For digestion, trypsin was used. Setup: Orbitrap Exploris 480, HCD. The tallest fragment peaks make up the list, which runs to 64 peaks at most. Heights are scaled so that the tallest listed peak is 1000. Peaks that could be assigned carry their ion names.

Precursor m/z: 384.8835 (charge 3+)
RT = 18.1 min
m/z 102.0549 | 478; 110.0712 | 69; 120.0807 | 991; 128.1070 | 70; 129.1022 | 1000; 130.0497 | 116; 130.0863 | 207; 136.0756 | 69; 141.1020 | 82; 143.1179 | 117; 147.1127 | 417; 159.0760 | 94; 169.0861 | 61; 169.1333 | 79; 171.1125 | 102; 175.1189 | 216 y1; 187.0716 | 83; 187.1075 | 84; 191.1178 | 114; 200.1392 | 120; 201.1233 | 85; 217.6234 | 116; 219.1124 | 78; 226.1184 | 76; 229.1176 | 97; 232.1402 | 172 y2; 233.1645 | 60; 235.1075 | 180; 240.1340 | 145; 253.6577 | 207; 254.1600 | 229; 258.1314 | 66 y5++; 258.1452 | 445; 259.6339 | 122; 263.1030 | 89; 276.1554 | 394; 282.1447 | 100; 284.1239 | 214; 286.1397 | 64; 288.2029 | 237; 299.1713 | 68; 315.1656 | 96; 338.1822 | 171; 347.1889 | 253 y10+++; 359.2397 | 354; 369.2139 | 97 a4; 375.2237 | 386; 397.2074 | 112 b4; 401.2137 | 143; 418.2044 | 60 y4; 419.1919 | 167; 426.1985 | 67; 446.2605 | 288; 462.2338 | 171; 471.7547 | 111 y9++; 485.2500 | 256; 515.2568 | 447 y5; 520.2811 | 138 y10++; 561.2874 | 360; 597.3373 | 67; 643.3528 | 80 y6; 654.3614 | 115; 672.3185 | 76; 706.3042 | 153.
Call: IPADIKPADGR
Certainty: 0.90
Modifications: none
Formula: C50H85N15O16
Theoretical neutral mass: 1151.6299 Da
Intensity explained: 15%
Bonds covered: 8 of 10
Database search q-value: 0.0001
Residues the ladder does not order: A3-D4, A8-D9
Likely interfering peptide: AKDFEDAVEK [z=3] - y1 147.1127, b2 200.1392, y2 276.1554, b3 315.1656, y3 375.2237, y4 446.2605, b4 462.2338, y5 561.2874, b6 706.3042